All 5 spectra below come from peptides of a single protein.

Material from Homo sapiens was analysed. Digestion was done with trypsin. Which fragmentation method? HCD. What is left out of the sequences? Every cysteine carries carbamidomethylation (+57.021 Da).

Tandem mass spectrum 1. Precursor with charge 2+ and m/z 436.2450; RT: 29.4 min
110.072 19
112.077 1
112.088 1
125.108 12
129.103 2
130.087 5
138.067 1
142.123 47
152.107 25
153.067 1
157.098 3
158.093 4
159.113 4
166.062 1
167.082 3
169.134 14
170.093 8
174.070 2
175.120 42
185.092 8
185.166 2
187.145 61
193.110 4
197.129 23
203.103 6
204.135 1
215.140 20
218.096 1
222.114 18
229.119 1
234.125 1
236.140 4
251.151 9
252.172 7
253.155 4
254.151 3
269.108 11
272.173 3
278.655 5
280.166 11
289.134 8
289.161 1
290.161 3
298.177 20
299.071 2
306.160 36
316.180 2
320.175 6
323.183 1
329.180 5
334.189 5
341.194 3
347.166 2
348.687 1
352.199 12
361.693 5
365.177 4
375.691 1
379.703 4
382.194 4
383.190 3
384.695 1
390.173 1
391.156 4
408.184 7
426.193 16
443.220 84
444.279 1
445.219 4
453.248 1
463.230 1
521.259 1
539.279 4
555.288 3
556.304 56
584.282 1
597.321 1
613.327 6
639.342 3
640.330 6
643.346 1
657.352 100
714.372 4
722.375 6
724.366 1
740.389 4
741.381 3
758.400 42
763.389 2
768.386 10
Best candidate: LTTLHMR, confident, 99%
Fragment annotation: y1 = 175.120; y2 = 306.160; y3 = 443.220; y4 = 556.304; y4(2+) = 278.655; y5 = 657.352; y5(2+) = 329.180; y6 = 758.400; y6(2+) = 379.703; b2 = 215.140; y1-NH3 = 158.093; y2-NH3 = 289.134; y3-NH3 = 426.193; y4-NH3 = 539.279; y5-H2O = 639.342; y5-NH3 = 640.330; y5-H2O(2+) = 320.175; y6-H2O = 740.389; y6-NH3 = 741.381; b2-H2O = 197.129; b3-H2O = 298.177; a2 = 187.145; int TT-H2O = 185.092; int TT = 203.103; int LH = 251.151; int HM = 269.108; int TLH-H2O = 334.189; int TLH = 352.199; int LHM = 382.194; int TTLH = 453.248; imm. H = 110.072; imm. R-NH3 = 112.088

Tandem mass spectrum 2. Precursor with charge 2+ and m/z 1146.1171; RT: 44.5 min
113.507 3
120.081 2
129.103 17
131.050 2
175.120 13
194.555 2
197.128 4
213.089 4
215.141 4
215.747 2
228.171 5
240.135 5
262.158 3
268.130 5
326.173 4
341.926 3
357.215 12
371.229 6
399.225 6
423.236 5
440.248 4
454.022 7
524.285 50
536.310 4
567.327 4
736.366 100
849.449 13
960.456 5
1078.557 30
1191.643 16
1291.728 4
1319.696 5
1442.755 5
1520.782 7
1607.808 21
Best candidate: VKELTLSSNQITQLPN(deam)TTFR, confident, 99%
Fragment annotation: y1 = 175.120; y3 = 423.236; y4 = 524.285; y6 = 736.366; y7 = 849.449; y9 = 1078.557; y10 = 1191.643; y11 = 1319.696; y13 = 1520.782; y14 = 1607.808; b2 = 228.171; b3 = 357.215; int LT-H2O = 197.128; int PN(deam) = 213.089; int LT = 215.141; int LPN(deam) = 326.173; int KEL = 371.229; imm. F = 120.081

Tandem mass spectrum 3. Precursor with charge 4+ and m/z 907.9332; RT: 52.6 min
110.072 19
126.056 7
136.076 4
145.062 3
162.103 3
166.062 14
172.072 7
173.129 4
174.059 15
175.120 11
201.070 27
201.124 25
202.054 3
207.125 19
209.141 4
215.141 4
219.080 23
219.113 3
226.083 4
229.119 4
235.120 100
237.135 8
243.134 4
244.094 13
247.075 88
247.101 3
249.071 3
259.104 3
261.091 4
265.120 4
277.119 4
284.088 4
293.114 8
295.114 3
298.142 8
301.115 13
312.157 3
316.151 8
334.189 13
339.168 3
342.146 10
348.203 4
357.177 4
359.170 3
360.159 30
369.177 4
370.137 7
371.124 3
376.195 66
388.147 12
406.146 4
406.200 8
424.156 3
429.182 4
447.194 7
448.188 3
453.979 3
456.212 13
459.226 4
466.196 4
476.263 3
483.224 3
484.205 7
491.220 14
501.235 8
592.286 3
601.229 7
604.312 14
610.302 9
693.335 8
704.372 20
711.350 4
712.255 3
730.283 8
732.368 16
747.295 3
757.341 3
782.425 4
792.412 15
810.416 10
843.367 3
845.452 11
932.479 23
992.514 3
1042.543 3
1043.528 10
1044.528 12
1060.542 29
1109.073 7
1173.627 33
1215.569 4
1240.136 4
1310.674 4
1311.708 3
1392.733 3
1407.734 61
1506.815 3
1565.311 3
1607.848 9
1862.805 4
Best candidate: MDLSGNEIEYMEPHVFETVPHLQSLQLDSNR, confident, 99%
Fragment annotation: y1 = 175.120; y3 = 376.195; y4 = 491.220; y5 = 604.312; y6 = 732.368; y7 = 845.452; y8 = 932.479; y9 = 1060.542; y10 = 1173.627; y11 = 1310.674; y12 = 1407.734; y12(2+) = 704.372; y13 = 1506.815; y14 = 1607.848; y19(2+) = 1109.073; b2 = 247.075; b3 = 360.159; b4 = 447.194; b7 = 747.295; y3-NH3 = 359.170; y9-H2O = 1042.543; y9-NH3 = 1043.528; b3-H2O = 342.146; b4-H2O = 429.182; b6-NH3 = 601.229; b7-NH3 = 730.283; b8-NH3 = 843.367; a2 = 219.080; int SG = 145.062; int GN = 172.072; int LS-CO = 173.129; int LS = 201.124; int PH-CO = 207.125; int HV-CO = 209.141; int EI-CO = 215.141; int NE-H2O = 226.083; int DL = 229.119; int PH = 235.120; int HV = 237.135; int EI = 243.134; int NE = 244.094; int SGN = 259.104; int ME = 261.091; int EY-CO = 265.120; int FE = 277.119; int EY = 293.114; int YM = 295.114; int DLS-H2O = 298.142; int GNE = 301.115; int DLS = 316.151; int PHV = 334.189; int NEI-H2O = 339.168; int PHL = 348.203; int NEI = 357.177; int SGNE = 388.147; int EYM-H2O = 406.146; int IEY = 406.200; int EYM = 424.156; int PHLQ = 476.263; int PHVFE = 610.302; int PHVFET = 711.350; imm. H = 110.072; imm. Y = 136.076; y9-NH3 isotope = 1044.528

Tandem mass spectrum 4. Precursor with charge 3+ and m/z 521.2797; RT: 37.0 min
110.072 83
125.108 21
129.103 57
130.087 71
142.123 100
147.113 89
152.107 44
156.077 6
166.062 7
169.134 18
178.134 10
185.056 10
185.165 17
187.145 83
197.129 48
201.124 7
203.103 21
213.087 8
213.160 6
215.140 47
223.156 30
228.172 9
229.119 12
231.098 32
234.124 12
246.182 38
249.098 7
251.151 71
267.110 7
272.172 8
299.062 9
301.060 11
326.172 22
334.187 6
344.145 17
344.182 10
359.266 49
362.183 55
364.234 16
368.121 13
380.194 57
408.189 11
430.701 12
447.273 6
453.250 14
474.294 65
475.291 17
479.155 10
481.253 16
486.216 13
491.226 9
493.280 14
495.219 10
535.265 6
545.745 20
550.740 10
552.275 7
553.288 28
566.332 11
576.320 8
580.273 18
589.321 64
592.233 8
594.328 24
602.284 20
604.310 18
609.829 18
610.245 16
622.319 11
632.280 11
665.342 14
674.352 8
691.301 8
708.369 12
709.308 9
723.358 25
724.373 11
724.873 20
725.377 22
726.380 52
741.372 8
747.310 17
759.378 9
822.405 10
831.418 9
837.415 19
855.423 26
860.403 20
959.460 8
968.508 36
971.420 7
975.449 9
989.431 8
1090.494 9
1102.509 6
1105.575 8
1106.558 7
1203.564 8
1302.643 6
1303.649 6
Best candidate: LTELHLEHN(deam)DLVK, confident, 99%
Fragment annotation: y1 = 147.113; y2 = 246.182; y3 = 359.266; y4 = 474.294; y5 = 589.321; y6 = 726.380; y7 = 855.423; y8 = 968.508; y9 = 1105.575; y9(2+) = 553.288; y10(2+) = 609.829; y11(2+) = 674.352; y12(2+) = 724.873; b2 = 215.140; b3 = 344.182; b5 = 594.328; b10 = 1203.564; b10(2+) = 602.284; b12(2+) = 708.369; y1-H2O = 129.103; y1-NH3 = 130.087; y2-H2O = 228.172; y7-H2O = 837.415; y11-H2O(2+) = 665.342; b2-H2O = 197.129; b3-H2O = 326.172; b5-H2O = 576.320; a2 = 187.145; a5 = 566.332; int LV-CO = 185.165; int DL-CO = 201.124; int TE-CO = 203.103; int TE-H2O = 213.087; int LV = 213.160; int LH-CO = 223.156; int DL = 229.119; int TE = 231.098; int EH-H2O = 249.098; int LH = 251.151; int EH = 267.110; int N(deam)DL = 344.145; int ELH-H2O = 362.183; int LHL = 364.234; int HN(deam)D = 368.121; int ELH = 380.194; int ELHL = 493.280; int LEHN(deam) = 495.219; imm. H = 110.072; y12(2+) isotope = 725.377

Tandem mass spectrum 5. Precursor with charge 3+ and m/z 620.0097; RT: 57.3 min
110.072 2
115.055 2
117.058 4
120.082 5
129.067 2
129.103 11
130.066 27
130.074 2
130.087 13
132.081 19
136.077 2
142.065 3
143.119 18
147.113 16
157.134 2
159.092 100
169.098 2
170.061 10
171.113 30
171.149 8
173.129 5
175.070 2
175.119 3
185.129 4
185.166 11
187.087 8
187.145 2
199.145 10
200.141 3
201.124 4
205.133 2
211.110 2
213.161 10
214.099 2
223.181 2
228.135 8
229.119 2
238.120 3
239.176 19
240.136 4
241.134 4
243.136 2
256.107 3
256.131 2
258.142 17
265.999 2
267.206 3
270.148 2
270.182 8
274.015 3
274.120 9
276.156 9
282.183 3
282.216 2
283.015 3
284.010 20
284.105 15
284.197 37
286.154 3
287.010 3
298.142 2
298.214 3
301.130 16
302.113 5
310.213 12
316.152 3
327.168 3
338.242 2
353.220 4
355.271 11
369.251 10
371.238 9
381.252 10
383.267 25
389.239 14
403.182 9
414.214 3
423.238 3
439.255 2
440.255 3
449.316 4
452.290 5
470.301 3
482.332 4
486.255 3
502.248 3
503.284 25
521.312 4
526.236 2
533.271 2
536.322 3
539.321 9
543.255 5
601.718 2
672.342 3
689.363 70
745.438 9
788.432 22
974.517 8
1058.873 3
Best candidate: VAIVVSSLDWVWNLEK, confident, 99%
Fragment annotation: y1 = 147.113; y2 = 276.156; y3 = 389.239; y4 = 503.284; y5 = 689.363; y6 = 788.432; y7 = 974.517; b2 = 171.113; b3 = 284.197; b4 = 383.267; b5 = 482.332; y1-H2O = 129.103; y1-NH3 = 130.087; y2-H2O = 258.142; y4-NH3 = 486.255; y5-NH3 = 672.342; a2 = 143.119; a4 = 355.271; int AI-CO = 157.134; int VV-CO = 171.149; int SL-CO = 173.129; int SS = 175.070; int AI = 185.129; int IV-CO = 185.166; int VV = 199.145; int NL-CO = 200.141; int SL = 201.124; int IV = 213.161; int NL = 228.135; int LD = 229.119; int LE = 243.136; int DW-CO = 274.120; int WV = 286.154; int SLD-H2O = 298.142; int WN = 301.130; int DW = 302.113; int SLD = 316.152; int SSLD = 403.182; int WNL = 414.214; int WNLE = 543.255; imm. W = 159.092

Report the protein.
Leucine-rich repeat transmembrane neuronal protein 1 (LRRTM1, Q86UE6).

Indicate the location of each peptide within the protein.
VKELTLSSNQITQLPNTTFR (115-134), LTTLHMR (163-169), LTELHLEHNDLVK (211-223), VAIVVSSLDWVWNLEK (245-260), MDLSGNEIEYMEPHVFETVPHLQSLQLDSNR (261-291).

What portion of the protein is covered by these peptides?
87 of 522 amino acid residues (17%).